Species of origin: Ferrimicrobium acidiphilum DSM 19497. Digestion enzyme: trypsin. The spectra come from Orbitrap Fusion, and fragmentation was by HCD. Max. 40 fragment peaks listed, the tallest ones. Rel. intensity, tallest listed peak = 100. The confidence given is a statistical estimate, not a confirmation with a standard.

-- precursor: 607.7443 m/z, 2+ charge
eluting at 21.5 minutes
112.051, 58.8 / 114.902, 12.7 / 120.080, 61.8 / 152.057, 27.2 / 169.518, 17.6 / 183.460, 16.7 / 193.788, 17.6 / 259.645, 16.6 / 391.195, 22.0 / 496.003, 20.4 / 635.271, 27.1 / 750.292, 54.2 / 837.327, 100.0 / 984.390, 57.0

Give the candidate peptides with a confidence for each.
ETFSDDESER
Certainty: high

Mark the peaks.
120.080 Imm-F
391.195 y3+
635.271 y5+
750.292 y6+
837.327 y7+
984.390 y8+